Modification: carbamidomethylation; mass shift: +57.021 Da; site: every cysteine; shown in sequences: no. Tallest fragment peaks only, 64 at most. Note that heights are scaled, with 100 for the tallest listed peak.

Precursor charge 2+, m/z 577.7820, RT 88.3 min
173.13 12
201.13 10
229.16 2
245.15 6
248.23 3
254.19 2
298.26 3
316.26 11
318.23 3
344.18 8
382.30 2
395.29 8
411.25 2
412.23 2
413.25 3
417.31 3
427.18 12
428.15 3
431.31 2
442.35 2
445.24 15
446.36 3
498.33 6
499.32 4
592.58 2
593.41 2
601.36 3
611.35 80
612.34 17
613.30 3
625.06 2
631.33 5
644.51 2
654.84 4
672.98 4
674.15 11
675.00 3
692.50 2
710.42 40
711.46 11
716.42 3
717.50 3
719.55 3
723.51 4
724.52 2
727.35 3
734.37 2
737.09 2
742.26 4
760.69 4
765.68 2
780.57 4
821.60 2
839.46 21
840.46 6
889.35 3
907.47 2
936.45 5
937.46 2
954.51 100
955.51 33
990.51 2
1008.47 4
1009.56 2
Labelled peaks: y2 (248.23), y3 (395.29), y5 (611.35), y6 (710.42), y7 (839.46), y8 (954.51), b2 (201.13), b3 (316.26), b4 (445.24), b6 (631.33), b8 (907.47), b9 (1008.47), y5-H2O (593.41), y8-H2O (936.45), b3-H2O (298.26), b4-H2O (427.18), b8-H2O (889.35), b9-H2O (990.51), a2 (173.13), a4 (417.31), b4-H2O M+1 (428.15), b4 M+1 (446.36), y5 M+1 (612.34), y6 M+1 (711.46), y7 M+1 (840.46), y8 M+1 (955.51), b9 M+1 (1009.56)
Ranking:
1. SLDEVSEFTK	firm, 99%
PTMs: none; Calculated monoisotopic mass: 1153.5503 Da; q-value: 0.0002; From protein: Succinate--CoA ligase [ADP-forming] subunit beta (sucC, Q6MGW1); Protein's organism: Bdellovibrio bacteriovorus; Stretches of unproven order: S1-L2

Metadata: Conditions of this sample: organism: Bdellovibrio bacteriovorus; material: cells; extract: sucrose gradient top fraction (soluble cytosolic proteins); method: LTQ Orbitrap Velos, CID, 120 min stepped gradient. Peptides were produced with trypsin as the protease. The experiment used CID for fragmentation. Fragment tolerance: 0.5 m/z.